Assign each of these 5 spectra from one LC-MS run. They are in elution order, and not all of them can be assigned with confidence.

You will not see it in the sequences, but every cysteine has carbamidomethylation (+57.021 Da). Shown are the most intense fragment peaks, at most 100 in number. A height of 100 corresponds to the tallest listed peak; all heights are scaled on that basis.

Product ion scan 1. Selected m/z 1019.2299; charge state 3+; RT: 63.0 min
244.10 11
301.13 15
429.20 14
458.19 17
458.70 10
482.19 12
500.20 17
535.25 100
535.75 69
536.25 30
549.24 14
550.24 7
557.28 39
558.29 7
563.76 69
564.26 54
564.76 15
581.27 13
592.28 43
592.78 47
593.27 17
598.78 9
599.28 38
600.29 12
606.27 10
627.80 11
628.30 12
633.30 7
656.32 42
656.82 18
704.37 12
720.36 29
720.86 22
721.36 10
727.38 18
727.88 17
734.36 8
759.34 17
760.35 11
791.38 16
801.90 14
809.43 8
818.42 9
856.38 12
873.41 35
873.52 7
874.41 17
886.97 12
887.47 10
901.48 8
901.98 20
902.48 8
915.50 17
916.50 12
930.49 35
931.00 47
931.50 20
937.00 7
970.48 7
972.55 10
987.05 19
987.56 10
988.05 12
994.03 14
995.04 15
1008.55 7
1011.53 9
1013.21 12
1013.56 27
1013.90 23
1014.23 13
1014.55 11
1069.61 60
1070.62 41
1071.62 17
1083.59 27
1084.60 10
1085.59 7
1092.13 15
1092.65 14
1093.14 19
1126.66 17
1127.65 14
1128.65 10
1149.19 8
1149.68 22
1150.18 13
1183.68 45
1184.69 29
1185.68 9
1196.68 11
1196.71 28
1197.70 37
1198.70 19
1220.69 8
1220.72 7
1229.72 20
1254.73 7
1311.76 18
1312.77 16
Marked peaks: none made
Likeliest peptide: no peptide assigned

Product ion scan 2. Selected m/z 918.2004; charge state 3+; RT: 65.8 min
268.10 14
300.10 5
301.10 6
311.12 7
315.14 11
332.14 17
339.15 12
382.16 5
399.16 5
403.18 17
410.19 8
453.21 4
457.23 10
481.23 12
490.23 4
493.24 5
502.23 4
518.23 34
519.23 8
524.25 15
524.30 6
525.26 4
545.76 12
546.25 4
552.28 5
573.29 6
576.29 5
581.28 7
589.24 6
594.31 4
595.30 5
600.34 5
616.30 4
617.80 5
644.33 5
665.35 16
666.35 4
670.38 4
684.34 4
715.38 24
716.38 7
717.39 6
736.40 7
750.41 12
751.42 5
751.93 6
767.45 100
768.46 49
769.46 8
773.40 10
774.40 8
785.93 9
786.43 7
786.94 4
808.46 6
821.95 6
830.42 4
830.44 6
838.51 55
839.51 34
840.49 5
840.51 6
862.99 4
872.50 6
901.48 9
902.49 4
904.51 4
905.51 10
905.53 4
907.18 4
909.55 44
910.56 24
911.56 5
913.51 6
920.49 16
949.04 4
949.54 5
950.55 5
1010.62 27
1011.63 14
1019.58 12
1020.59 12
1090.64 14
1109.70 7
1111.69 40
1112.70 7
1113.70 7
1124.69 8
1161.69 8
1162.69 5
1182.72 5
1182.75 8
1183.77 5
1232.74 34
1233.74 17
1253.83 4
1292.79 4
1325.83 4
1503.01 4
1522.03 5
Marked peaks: y4 (403.18), y5 +S (490.23), y6++ +W (339.15), y18++ (949.04), b7 (670.38), b8-NH3 (767.45), b10-H2O (950.55), b16-H2O++ (773.40), b9-NH3 or b17++ (838.51), b8-NH3 M+1 (768.46)
Likeliest peptide: AGDTIVLNAISILGKPLPKSSWSKAGK as its M+1 isotope
Posterior probability: 0.20
Alternative assignments: AGDTIVLN[+0.9840]AISILGKPLPKSSWSKAGK 0.10; QLAPAPGGTHVVALVPARWLASLRDR as its M+1 isotope 0.10

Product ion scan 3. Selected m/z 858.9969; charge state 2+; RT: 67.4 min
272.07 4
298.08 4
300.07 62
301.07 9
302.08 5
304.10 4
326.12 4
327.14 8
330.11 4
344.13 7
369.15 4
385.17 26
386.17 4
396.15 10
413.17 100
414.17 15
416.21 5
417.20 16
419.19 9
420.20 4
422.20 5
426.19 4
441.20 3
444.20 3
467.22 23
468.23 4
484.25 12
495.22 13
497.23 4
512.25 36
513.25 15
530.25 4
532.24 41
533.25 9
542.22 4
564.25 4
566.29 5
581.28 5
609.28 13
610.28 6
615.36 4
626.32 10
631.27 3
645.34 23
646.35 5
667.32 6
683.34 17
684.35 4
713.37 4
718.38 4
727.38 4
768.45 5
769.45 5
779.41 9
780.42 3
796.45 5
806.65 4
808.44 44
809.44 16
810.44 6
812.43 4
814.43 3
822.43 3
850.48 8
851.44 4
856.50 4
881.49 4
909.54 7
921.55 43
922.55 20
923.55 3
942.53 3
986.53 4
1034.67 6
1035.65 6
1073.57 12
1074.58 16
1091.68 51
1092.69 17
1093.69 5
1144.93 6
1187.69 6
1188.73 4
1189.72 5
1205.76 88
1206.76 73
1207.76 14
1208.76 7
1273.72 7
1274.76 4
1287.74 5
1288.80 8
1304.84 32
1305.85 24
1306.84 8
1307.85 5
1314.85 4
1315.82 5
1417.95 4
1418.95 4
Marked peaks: none made
Likeliest peptide: no peptide assigned

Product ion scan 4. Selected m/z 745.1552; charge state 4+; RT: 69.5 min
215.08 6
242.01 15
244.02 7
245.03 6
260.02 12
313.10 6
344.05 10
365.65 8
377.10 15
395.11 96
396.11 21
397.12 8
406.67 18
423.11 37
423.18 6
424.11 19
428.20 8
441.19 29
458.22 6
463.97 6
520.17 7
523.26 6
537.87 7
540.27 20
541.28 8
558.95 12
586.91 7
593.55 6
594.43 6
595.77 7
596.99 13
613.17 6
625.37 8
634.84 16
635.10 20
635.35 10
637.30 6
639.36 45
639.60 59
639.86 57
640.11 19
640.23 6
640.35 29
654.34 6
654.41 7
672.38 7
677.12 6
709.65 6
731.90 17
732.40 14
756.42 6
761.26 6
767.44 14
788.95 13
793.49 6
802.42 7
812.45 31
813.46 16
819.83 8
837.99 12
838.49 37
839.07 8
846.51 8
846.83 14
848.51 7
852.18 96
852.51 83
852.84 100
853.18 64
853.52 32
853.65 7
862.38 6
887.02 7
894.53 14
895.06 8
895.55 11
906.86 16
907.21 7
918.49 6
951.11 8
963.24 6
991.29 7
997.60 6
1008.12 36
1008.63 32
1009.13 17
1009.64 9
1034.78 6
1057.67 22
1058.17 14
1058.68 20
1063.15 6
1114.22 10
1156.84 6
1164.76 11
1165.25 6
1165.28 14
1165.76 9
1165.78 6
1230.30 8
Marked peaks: y7 (812.45), y7++ (406.67), y9 +GK (997.60), y13++ (731.90), y15++ +VL (837.99), y16++ +I (894.53), y16+++ (596.99), y17++ +L (951.11), y18++ +N (1008.12), y19++ +V (1057.67), y20++ +L (1114.22), y21++ +T (1164.76), y23+++ +PE (852.18), y24+++ +Y (906.86), b3 +DSG (260.02), b4 +Y (423.11), b5 +P (520.17), b3-H2O (242.01), y7 M+1 (813.46)
Likeliest peptide: DSGYPETLVNLIVLSQHLGKPPEVTNR as its M+1 isotope
Posterior probability: 0.80

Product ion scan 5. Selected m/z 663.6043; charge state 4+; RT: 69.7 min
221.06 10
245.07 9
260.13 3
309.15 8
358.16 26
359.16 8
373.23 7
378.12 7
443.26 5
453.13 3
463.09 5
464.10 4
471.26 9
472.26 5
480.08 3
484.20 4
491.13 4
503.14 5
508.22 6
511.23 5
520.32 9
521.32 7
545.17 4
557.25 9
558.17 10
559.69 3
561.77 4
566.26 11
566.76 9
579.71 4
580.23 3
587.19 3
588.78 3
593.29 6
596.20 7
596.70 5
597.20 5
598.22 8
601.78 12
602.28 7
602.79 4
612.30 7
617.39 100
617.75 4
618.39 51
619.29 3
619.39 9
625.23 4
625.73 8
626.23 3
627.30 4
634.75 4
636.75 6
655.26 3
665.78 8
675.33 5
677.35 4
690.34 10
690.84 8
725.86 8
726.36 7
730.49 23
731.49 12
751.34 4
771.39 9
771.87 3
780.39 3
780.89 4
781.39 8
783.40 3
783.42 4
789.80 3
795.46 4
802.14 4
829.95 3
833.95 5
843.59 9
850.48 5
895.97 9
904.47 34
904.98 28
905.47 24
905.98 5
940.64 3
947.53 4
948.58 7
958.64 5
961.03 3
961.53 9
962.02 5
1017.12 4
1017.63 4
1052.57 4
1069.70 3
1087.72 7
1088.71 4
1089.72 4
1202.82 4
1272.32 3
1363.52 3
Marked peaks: y2 +LK (260.13), y3 +L (373.23), y4 +F (520.32), y5 +P (617.39), y6 +L (730.49), y7 +I (843.59), y8 +D (958.64), y9 +E (1087.72), y17++ (948.58), y18++ +H (1017.12), b3 +TFE (378.12), b10++ (558.17), b12++ +HQ[+0.9840] (690.84), b13++ +A (726.36), b17++ (961.53), y8-H2O (940.64), b5-NH3 (602.28), a2 (221.06), b16-H2O++ or y16-H2O++ (895.97), b16++ or y16++ (904.98), y6 M+1 (731.49), y9 M+1 (1088.71)
Likeliest peptide: TFEQLHSTIGHQ[+0.9840]ALEDILPFLLK
Posterior probability: 0.55
Alternative assignments: TFEQLHSTIGHQALEDILPFLLK as its M+1 isotope 0.25

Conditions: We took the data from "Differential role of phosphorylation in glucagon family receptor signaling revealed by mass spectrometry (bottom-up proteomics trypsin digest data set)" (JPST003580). Source organism: Homo sapiens. FreeStyle 293-F lysates; anti-FLAG (or streptavidin) enrichment on AssayMap Bravo; reduction, alkylation, trypsin/Lys-C digest; nanoElute C18 80 min gradient on timsTOF Pro, DDA-PASEF and DIA-PASEF; Mascot search and Skyline quantification. Conditions of this sample: strain: FreeStyle 293-F; material: cells; treatment: vehicle (DMSO); time: 10 min. Peptides were produced with trypsin as the protease. The fragment scans are low resolution (about ±0.5 m/z).